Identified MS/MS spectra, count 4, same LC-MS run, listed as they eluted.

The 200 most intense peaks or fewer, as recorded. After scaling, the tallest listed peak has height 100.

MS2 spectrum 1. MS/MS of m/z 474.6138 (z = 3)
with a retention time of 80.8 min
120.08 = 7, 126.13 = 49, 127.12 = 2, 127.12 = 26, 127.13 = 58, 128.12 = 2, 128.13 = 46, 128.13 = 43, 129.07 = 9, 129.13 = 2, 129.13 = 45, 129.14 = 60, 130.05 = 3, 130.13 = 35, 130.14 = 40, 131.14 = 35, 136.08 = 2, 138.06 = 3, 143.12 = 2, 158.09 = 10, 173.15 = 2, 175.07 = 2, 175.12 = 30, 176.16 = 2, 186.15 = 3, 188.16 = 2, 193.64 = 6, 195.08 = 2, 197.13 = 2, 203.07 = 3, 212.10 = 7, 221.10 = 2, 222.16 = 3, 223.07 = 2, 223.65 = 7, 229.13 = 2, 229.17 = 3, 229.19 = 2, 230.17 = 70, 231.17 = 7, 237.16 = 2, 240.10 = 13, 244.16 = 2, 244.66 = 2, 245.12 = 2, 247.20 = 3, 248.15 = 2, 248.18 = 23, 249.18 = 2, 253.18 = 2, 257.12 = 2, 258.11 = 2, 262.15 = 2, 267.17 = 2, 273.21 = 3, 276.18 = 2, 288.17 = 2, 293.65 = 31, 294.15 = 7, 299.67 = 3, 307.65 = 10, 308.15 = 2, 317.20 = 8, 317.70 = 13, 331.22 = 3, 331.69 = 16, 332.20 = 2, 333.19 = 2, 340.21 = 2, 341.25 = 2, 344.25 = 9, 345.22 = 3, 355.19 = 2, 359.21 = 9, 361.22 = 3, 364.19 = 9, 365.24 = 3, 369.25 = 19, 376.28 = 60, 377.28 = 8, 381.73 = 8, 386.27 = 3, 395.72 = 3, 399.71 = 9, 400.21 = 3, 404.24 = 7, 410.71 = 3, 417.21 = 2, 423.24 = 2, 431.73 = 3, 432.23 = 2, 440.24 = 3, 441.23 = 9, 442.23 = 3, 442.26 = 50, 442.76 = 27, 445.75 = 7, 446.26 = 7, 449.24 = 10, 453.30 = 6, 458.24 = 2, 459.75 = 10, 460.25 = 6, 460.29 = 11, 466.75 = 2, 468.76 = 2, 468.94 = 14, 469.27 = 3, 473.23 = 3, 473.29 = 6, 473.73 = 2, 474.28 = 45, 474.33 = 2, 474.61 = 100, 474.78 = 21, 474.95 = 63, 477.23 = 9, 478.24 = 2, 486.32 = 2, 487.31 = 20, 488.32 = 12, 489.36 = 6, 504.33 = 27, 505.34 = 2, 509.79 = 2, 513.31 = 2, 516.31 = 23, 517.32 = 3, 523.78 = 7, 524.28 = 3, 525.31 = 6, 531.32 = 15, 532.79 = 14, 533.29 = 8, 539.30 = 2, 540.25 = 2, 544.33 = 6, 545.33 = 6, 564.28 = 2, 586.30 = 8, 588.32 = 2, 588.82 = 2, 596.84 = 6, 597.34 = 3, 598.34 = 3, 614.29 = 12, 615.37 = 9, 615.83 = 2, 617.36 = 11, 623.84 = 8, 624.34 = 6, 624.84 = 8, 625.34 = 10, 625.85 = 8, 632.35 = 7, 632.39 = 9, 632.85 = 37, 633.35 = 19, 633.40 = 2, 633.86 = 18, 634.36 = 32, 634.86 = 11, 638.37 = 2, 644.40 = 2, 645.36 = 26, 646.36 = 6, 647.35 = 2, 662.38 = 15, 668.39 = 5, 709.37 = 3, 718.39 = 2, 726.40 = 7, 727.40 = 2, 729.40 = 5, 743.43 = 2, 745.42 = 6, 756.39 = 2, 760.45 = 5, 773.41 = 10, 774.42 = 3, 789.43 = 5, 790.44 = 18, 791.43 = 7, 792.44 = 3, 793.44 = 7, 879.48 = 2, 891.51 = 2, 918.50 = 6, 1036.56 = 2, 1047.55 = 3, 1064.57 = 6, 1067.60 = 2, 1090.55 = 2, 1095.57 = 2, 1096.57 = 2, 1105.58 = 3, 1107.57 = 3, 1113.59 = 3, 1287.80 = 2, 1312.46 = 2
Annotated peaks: 376.28 is y1, 504.33 is y2, 632.39 is y3, 760.45 is y4, 1036.56 is y6, 386.27 is b1, 193.64 is b1^2, 267.17 is b2^2, 662.38 is b3, 331.69 is b3^2, 790.44 is b4, 395.72 is b4^2, 918.50 is b5, 459.75 is b5^2, 523.78 is b6^2, 486.32 is y2-H2O, 487.31 is y2-NH3, 244.16 is y2-NH3^2, 615.37 is y3-NH3, 743.43 is y4-NH3, 516.31 is b2-NH3, 645.36 is b3-NH3, 773.41 is b4-NH3, 468.94 is precursor-NH3^3, 474.61 is precursor^3, 120.08 is immonium F, 230.17 is tag ion, 126.13 is reporter, 127.12 is reporter, 127.12 is reporter, 127.13 is reporter, 128.12 is reporter, 128.13 is reporter, 128.13 is reporter, 129.13 is reporter, 129.13 is reporter, 129.14 is reporter, 130.13 is reporter, 130.14 is reporter, 131.14 is reporter, 231.17 is tag ion 13C, 332.20 is b3^2 13C, 377.28 is y1 13C, 460.25 is b5^2 13C, 469.27 is precursor-NH3^3 13C, 474.95 is precursor^3 13C, 505.34 is y2 13C, 517.32 is b2-NH3 13C, 633.40 is y3 13C, 646.36 is b3-NH3 13C, 774.42 is b4-NH3 13C
Top candidate: [+229.1629]-RFEQQQK[+229.1629], 99%
Probable co-eluting peptide: [+229.1629]-SC[+57.0215]HLAM[+15.9949]APNHAVVSR, 4+, precursor 474.49. Ions: 175.12 is y1, 262.15 is y2, 361.22 is y3, 460.29 is y4, 477.23 is b2, 531.32 is y5, 614.29 is b3, 668.39 is y6, 879.48 is y8

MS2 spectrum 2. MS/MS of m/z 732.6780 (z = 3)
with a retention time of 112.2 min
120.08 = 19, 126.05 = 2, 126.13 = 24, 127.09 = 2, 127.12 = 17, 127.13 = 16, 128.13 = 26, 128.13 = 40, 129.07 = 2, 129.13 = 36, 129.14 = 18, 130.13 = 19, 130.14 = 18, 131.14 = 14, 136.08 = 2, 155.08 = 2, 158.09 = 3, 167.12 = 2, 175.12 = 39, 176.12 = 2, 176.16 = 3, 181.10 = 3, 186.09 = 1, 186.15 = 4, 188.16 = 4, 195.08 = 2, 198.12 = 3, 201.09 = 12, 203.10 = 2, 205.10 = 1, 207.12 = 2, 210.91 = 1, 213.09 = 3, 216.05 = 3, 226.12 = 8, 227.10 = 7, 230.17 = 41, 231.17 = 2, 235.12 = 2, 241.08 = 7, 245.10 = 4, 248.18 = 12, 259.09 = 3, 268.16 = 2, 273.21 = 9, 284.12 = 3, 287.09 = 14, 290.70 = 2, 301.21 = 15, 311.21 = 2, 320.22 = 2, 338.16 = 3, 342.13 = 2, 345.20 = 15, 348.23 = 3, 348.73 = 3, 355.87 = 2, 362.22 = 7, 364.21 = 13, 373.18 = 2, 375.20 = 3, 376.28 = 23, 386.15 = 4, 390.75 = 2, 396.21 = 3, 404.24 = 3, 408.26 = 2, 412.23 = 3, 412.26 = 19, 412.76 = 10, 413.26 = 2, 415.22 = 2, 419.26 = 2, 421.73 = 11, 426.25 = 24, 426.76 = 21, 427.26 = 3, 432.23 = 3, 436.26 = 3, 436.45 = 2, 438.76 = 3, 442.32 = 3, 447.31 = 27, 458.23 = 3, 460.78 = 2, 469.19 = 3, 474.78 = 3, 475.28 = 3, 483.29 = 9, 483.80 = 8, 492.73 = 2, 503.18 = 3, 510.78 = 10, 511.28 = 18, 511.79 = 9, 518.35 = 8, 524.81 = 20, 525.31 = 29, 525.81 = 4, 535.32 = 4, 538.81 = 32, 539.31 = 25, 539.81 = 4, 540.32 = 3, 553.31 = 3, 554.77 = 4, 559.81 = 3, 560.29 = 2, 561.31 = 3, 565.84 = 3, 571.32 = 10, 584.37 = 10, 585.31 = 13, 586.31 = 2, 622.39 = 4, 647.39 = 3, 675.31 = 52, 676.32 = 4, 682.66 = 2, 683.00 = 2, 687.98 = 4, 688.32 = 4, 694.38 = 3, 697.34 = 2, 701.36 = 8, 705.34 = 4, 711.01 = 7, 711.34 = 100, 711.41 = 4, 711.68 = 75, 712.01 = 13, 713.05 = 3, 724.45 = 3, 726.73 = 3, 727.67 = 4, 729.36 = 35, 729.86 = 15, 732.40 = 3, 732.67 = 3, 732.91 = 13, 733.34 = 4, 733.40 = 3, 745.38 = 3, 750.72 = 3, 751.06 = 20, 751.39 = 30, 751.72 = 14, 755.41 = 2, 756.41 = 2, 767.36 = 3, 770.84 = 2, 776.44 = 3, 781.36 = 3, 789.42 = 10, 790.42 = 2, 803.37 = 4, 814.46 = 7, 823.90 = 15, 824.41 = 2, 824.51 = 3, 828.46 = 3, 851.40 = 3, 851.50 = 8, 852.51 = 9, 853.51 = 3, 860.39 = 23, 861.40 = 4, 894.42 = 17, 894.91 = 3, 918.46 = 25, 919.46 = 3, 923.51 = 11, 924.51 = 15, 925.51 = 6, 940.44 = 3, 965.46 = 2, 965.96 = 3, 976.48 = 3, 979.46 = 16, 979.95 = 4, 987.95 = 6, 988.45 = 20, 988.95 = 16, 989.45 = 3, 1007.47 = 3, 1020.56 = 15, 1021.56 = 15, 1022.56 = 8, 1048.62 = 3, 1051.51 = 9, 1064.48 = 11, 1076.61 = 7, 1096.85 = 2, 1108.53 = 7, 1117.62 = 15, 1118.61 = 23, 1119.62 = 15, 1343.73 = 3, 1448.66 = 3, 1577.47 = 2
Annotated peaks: 175.12 is y1, 375.20 is y3, 396.21 is y6^2, 697.34 is y12^2, 345.20 is b1, 432.23 is b2, 560.29 is b3, 675.31 is b4, 803.37 is b6, 860.39 is b7, 1007.47 is b8, 1064.48 is b9, 781.36 is b13^2, 158.09 is y1-NH3, 458.23 is y4-CH4SO, 571.32 is y5-CH4SO, 364.21 is y6-CH4SO^2, 404.24 is a2, 711.34 is precursor-CH4SO^3, 732.67 is precursor^3, 120.08 is immonium F, 230.17 is tag ion, 126.13 is reporter, 127.12 is reporter, 127.13 is reporter, 128.13 is reporter, 128.13 is reporter, 129.13 is reporter, 129.14 is reporter, 130.13 is reporter, 130.14 is reporter, 131.14 is reporter, 176.12 is y1 13C, 231.17 is tag ion 13C, 676.32 is b4 13C, 711.68 is precursor-CH4SO^3 13C, 712.01 is precursor-CH4SO^3 13C2, 861.40 is b7 13C
Top candidate: [+229.1629]-DSQDAGGFGPEDRLM[+15.9949]AER, 99%

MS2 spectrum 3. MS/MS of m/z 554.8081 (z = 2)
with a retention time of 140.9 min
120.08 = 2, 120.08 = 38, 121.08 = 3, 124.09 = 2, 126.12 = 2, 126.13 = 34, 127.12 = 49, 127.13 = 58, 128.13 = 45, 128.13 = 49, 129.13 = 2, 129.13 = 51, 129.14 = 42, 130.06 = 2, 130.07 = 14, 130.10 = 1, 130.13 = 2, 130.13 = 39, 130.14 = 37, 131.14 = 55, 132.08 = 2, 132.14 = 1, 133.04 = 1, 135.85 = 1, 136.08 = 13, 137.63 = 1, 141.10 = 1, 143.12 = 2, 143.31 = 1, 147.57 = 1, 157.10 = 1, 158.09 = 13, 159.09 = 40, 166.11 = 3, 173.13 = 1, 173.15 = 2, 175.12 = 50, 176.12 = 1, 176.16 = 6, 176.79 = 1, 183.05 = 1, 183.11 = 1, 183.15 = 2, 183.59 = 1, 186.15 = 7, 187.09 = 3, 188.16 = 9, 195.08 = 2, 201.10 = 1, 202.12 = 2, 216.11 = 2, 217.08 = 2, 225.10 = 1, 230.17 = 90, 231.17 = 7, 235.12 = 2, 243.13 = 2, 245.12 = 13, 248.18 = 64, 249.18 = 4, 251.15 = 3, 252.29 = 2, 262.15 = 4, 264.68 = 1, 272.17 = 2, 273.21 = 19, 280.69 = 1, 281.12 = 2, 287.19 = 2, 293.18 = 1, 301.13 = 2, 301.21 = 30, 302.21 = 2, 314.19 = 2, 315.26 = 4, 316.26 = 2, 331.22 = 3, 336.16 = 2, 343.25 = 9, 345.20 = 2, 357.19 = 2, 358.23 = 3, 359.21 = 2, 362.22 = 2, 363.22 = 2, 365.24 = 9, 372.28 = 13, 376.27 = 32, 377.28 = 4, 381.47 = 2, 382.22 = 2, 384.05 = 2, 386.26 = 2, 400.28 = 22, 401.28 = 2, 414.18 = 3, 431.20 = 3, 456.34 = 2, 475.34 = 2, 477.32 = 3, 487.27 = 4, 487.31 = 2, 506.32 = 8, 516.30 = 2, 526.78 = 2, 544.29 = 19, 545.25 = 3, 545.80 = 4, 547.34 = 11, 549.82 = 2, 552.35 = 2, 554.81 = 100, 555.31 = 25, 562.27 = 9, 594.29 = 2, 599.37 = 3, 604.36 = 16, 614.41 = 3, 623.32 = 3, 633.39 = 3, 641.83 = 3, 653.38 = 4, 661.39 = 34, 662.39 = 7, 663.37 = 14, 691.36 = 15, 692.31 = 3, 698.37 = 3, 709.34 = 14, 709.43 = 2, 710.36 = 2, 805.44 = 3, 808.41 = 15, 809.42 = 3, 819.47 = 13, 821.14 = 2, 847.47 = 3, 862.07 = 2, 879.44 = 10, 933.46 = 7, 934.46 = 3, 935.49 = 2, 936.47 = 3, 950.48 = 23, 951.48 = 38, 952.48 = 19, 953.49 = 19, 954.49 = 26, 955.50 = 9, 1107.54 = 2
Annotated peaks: 175.12 is y1, 262.15 is y2, 562.27 is y5, 709.34 is y6, 808.41 is y7, 301.21 is b1, 400.28 is b2, 547.34 is b3, 604.36 is b4, 661.39 is b5, 847.47 is b6, 158.09 is y1-NH3, 245.12 is y2-NH3, 431.20 is y3-NH3, 545.25 is y5-NH3, 692.31 is y6-NH3, 273.21 is a1, 372.28 is a2, 633.39 is a5, 819.47 is a6, 545.80 is precursor-H2O^2, 554.81 is precursor^2, 301.13 is GGW internal, 120.08 is immonium F, 159.09 is immonium W, 230.17 is tag ion, 126.12 is reporter, 126.13 is reporter, 127.12 is reporter, 127.13 is reporter, 128.13 is reporter, 128.13 is reporter, 129.13 is reporter, 129.13 is reporter, 129.14 is reporter, 130.13 is reporter, 130.13 is reporter, 130.14 is reporter, 131.14 is reporter, 121.08 is immonium F 13C, 132.14 is reporter 13C, 176.12 is y1 13C, 231.17 is tag ion 13C, 302.21 is b1 13C, 401.28 is b2 13C, 555.31 is precursor^2 13C, 662.39 is b5 13C, 809.42 is y7 13C
Top candidate: [+229.1629]-AVFGGWSR, 99%

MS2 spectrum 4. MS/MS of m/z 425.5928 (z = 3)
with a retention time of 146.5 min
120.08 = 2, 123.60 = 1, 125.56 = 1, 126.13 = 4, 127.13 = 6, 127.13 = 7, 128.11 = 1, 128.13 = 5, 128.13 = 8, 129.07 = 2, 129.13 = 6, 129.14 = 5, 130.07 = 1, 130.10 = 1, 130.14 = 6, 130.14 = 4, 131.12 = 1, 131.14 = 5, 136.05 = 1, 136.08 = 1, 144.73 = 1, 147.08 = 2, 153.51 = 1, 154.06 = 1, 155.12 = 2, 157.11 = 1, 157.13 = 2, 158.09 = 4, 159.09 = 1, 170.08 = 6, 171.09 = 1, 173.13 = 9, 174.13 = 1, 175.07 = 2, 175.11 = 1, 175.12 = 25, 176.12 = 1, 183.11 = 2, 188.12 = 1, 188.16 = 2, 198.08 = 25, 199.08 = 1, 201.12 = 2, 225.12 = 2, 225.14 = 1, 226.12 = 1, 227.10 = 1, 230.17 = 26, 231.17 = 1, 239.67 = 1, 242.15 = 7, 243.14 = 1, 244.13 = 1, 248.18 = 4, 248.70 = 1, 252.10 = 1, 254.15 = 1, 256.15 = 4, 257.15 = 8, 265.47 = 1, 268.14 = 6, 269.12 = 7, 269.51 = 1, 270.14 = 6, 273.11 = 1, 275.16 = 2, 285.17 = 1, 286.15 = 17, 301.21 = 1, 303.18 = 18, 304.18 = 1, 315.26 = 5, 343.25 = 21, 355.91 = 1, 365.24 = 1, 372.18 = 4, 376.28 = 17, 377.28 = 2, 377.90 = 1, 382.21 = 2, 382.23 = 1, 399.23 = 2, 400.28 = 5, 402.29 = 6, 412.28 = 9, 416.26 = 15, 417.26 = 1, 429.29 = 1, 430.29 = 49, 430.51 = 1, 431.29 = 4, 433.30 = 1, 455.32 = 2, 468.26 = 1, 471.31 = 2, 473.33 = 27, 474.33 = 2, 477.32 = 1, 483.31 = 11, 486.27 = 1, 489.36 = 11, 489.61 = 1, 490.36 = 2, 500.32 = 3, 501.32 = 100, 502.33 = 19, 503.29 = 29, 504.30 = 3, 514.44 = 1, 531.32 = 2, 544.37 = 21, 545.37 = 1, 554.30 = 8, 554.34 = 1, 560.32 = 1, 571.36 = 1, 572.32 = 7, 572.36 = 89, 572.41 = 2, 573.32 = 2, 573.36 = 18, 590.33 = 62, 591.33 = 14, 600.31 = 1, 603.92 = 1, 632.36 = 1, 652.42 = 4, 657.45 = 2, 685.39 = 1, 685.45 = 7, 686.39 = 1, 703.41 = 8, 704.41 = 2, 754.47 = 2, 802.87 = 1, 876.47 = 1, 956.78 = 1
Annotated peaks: 175.12 is y1, 303.18 is y2, 416.26 is y3, 503.29 is y4, 590.33 is y5, 703.41 is y6, 343.25 is b1, 430.29 is b2, 501.32 is b3, 572.36 is b4, 685.45 is b5, 157.11 is y1-H2O, 158.09 is y1-NH3, 285.17 is y2-H2O, 286.15 is y2-NH3, 399.23 is y3-NH3, 486.27 is y4-NH3, 243.14 is y4-H2O^2, 572.32 is y5-H2O, 685.39 is y6-H2O, 412.28 is b2-H2O, 483.31 is b3-H2O, 754.47 is b6-H2O, 315.26 is a1, 402.29 is a2, 473.33 is a3, 544.37 is a4, 657.45 is a5, 147.08 is SS-CO internal, 173.13 is LS-CO internal, 175.07 is SS internal, 183.11 is LS-H2O internal, 201.12 is LS internal, 242.15 is LQ internal, 230.17 is tag ion, 126.13 is reporter, 127.13 is reporter, 127.13 is reporter, 128.13 is reporter, 128.13 is reporter, 129.13 is reporter, 129.14 is reporter, 130.14 is reporter, 130.14 is reporter, 131.14 is reporter, 174.13 is LS-CO internal 13C, 176.12 is y1 13C, 231.17 is tag ion 13C, 304.18 is y2 13C, 417.26 is y3 13C, 431.29 is b2 13C, 474.33 is a3 13C, 502.33 is b3 13C, 504.30 is y4 13C, 545.37 is a4 13C, 573.32 is y5-H2O 13C, 573.36 is b4 13C, 591.33 is y5 13C, 686.39 is y6-H2O 13C, 704.41 is y6 13C
Top candidate: [+229.1629]-LSAALSSLQR, 99%

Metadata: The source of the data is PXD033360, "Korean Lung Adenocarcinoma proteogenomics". The biological material was derived from Homo sapiens. Experimental condition: material: lung tissue; clinical group: never-smoker lung adenocarcinoma without EGFR or ALK alteration; extract: tryptic peptides, high-pH reversed-phase fraction, global proteome; fraction: 22. Enzymatic digestion was performed using trypsin. Spectra were acquired by HCD fragmentation; the instrument was Q Exactive.